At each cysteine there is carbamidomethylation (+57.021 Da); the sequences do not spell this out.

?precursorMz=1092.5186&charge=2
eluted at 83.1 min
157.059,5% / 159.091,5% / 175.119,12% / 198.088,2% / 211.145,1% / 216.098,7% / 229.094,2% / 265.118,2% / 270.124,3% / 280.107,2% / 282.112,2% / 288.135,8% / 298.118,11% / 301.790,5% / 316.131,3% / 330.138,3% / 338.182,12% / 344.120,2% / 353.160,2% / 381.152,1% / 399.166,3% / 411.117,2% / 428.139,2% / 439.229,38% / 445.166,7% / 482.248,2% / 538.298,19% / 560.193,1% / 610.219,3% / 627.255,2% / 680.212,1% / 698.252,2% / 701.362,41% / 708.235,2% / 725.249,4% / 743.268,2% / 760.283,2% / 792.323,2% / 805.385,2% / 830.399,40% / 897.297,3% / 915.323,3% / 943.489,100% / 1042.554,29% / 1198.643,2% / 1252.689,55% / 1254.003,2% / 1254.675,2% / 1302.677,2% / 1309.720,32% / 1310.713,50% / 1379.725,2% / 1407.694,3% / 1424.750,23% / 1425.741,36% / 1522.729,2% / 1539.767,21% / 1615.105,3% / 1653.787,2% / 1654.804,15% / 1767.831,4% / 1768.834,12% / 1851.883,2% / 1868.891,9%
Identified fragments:
- y1 +R, 175.119
- y2 +Y, 338.182
- y3 +T, 439.229
- y4 +V, 538.298
- y5 +Y, 701.362
- y6 +E, 830.399
- y7 +L, 943.489
- y8 +V, 1042.554
- y10 +PL, 1252.689
- y11 +G, 1309.720
- y12 +N(deam), 1424.750
- y13 +D, 1539.767
- y15 +NN, 1767.831
- y16 +T, 1868.891
- b2 +EW, 316.131
- b6, 760.283
- y13-NH3, 1522.729
- y16-NH3, 1851.883
- b2-H2O, 298.118
- b3-H2O, 399.166
- b5-H2O, 627.255
- b6-NH3, 743.268
- b8-NH3, 915.323
- a2, 288.135
- int(TN-H2O), 198.088
- int(PL), 211.145
- int(TN), 216.098
- int(NN), 229.094
- int(TY), 265.118
- int(TNN), 330.138
- int(NND), 344.120
- int(TNND), 445.166
- immonium W, 159.091
- y11+i, 1310.713
Possible sequences:
1. EWTNNDN(deam)GPLVLEYVTYR 95%
Modified residues: deamidation on N7
Formula: C98H142N24O33
Calculated mass: 2183.0171 Da
Explained intensity: 81%
Bond coverage: 14 of 17
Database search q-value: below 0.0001
Protein match: Pyruvate dehydrogenase E1 component subunit alpha, mitochondrial (SMACR_05316, A0A8S8ZWJ1)
Residues: 297-314
Species: Sordaria macrospora

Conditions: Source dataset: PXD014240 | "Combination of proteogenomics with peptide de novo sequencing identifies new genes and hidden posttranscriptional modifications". The biological material was derived from Sordaria macrospora. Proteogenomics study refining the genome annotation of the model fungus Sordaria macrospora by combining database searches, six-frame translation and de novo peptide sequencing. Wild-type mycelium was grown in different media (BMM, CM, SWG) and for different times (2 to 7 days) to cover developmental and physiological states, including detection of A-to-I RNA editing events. The proteins underwent trypsin digestion.